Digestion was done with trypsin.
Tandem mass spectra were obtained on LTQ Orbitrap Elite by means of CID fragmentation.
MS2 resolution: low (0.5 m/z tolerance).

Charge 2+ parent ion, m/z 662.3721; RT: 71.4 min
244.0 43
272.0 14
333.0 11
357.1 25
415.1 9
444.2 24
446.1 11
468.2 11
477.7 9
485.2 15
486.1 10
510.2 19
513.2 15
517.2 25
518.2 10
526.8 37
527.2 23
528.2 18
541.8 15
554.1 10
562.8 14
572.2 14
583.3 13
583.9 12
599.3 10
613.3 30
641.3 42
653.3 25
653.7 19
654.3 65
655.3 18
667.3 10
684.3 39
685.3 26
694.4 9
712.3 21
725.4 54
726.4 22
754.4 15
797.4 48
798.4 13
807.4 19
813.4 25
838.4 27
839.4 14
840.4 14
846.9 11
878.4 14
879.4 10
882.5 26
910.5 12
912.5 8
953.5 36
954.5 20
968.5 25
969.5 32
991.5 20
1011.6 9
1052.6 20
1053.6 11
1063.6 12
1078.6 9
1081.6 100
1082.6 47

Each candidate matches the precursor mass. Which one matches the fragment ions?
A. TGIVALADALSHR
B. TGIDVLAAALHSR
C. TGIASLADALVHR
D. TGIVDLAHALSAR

Pick D, TGIVDLAHALSAR. A count of matched b and y ions gives 7 for A, 9 for B, 4 for C and 18 for D.

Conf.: confident
Peak identities: 654.3: y6, 725.4: y7, 244.0: a3, 526.8: y10^2+, 953.5: y9, 838.4: y8, 517.2: y5, 653.3: parent-H2O^2+, 726.4: y7 M+1, 991.5: b10, 1052.6: y10, 954.5: y9 M+1, 807.4: b8, 655.3: y6 M+1, 878.4: b9, 839.4: y8 M+1, 272.0: b3, 583.3: y11^2+, 468.2: b5-H2O, 1053.6: y10 M+1, 446.1: y4, 333.0: y3, 518.2: y5 M+1, 599.3: b6, 879.4: b9 M+1, 1078.6: b11